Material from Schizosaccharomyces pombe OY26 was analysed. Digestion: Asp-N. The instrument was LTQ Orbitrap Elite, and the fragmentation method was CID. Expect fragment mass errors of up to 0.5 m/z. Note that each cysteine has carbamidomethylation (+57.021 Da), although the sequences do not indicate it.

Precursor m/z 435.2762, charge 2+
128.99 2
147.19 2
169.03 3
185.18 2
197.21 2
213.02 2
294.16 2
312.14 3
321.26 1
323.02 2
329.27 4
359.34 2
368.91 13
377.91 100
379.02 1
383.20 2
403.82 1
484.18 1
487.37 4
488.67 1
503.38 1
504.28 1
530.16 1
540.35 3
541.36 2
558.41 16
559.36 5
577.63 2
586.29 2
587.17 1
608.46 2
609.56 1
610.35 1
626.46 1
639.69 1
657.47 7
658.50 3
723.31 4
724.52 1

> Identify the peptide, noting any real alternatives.
DPVAKVLK (prob. 99%)

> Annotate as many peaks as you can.
y1 at 147.19 | y3 at 359.34 | y4 at 487.37 | y5 at 558.41 | y6 at 657.47 | y6 2+ at 329.27 | y7 2+ at 377.91 | b3 at 312.14 | b7 at 723.31 | y5-H2O at 540.35 | y7-H2O 2+ at 368.91 | y5 iso1 at 559.36 | y6 iso1 at 658.50